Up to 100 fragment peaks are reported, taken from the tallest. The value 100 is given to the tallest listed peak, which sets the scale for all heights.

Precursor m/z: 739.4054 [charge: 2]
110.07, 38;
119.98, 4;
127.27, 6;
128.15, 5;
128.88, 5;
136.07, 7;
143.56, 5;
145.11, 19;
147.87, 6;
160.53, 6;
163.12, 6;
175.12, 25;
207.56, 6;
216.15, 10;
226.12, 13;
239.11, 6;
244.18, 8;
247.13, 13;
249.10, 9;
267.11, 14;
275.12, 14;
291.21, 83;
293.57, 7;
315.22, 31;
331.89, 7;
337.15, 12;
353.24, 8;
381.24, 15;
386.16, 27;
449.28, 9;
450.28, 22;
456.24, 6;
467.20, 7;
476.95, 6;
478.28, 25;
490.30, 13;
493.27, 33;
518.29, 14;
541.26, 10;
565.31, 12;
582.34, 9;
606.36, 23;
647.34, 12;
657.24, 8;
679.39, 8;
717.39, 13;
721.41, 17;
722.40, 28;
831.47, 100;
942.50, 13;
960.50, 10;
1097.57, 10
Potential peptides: {"[+144.1021]-VHHEPQLSDK[+144.1021]": "firm"}
Mods: an iTRAQ 4-plex tag on the N-terminus and an iTRAQ 4-plex tag on K10
Chemical formula: C59[13C]6H104N18[15N]2O19
Theoretical neutral mass: 1476.7929 Da
Error: +2.3 ppm
Intensity explained: 58%
From protein: Calumenin (Calu, O35887)
Location: 28-37
Organism: Mus musculus
Peak annotations: {"291.21": "y1", "493.27": "y3", "606.36": "y4", "831.47": "y6", "960.50": "y7", "1097.57": "y8", "244.18": "b1", "381.24": "b2", "518.29": "b3", "647.34": "b4", "717.39": "y5-NH3", "942.50": "y7-H2O", "353.24": "a2", "490.30": "a3", "226.12": "PQ internal", "239.11": "HE-CO internal", "247.13": "HH-CO internal", "249.10": "HE-H2O internal", "267.11": "HE internal", "275.12": "HH internal", "110.07": "imm(H)", "145.11": "intact tag"}

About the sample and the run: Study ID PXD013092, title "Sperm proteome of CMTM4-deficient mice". The material is from Mus musculus. Sample conditions: material: sperm; itraq mix: Cmtm4 knockout and wild type. Protease: trypsin. Mass spectrometer used: Q Exactive.